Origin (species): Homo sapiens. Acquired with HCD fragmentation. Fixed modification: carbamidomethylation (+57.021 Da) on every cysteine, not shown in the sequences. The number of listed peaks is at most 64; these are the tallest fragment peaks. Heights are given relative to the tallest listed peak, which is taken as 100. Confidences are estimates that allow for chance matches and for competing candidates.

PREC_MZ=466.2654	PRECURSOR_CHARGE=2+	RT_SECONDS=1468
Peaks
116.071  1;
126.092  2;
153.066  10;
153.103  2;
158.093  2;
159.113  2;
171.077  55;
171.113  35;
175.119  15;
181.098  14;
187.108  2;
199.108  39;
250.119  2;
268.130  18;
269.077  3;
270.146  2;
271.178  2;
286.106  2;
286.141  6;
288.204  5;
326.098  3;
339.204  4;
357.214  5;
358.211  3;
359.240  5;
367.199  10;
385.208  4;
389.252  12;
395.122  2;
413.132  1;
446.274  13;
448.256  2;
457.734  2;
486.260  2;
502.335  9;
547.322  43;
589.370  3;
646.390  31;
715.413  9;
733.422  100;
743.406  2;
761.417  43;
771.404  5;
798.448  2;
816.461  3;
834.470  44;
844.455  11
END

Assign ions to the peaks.
175.119  y1+
288.204  y2+
359.240  y3+
446.274  y4+
547.322  y5+
646.390  y6+
733.422  y7+
834.470  y8+
199.108  b2+
286.141  b3+
385.208  b4+
486.260  b5+
158.093  y1-NH3+
271.178  y2-NH3+
715.413  y7-H2O+
358.211  y7-H2O++
816.461  y8-H2O+
181.098  b2-H2O+
268.130  b3-H2O+
367.199  b4-H2O+
171.113  a2+
357.214  a4+
159.113  int(SV-CO)
187.108  int(SV)

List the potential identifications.
1. PTSVTSALR	almost certain

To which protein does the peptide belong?
Heat shock protein beta-7 (HSPB7, Q9UBY9), residues 134 to 142.

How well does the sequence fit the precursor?
That is an error of +3.0 ppm, since the calculated m/z is 466.2640.